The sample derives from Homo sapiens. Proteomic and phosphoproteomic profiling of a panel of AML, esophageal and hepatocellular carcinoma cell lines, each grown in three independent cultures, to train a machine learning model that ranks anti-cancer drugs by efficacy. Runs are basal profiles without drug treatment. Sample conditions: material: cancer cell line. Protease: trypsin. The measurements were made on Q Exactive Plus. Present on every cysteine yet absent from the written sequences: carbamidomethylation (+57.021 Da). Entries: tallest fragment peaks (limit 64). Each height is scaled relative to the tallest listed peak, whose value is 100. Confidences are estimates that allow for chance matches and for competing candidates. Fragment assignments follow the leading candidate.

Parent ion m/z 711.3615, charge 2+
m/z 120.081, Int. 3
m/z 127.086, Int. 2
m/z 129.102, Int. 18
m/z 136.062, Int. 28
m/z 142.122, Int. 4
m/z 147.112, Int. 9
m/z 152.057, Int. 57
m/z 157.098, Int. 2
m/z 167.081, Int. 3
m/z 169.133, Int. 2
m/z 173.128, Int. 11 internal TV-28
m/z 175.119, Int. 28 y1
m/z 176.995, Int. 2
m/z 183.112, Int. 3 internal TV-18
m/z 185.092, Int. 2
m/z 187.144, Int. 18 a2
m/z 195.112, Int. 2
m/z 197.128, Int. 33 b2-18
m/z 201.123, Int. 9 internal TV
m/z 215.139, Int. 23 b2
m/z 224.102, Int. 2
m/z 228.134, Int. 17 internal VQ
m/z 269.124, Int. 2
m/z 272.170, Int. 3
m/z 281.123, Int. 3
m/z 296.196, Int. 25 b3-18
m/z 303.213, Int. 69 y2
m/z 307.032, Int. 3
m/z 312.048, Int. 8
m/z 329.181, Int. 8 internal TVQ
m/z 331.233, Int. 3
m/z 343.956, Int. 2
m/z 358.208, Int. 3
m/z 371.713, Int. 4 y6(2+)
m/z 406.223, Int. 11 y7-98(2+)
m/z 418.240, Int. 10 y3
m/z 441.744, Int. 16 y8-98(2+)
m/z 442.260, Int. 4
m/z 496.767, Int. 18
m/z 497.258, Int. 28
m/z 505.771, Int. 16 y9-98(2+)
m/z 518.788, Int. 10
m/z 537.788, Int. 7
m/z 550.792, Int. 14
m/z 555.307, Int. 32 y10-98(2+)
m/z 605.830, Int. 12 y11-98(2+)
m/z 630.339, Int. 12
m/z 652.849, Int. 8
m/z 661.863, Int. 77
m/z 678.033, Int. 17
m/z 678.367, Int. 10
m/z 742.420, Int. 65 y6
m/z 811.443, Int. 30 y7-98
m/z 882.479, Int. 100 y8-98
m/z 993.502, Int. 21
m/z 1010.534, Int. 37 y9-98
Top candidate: ITVQAS(ph)PNLDKR, 99%
Formula: C57H101N18O22P
Monoisotopic mass: 1420.7075 Da
Error: +0.6 ppm
Cleavages seen: 5 of 11
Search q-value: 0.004
Protein match: Mitogen-activated protein kinase kinase kinase 21 (MAP3K21, Q5TCX8)
Protein positions: 523-534
Protein's organism: Homo sapiens
Precursor neutral mass: 1420.708 Da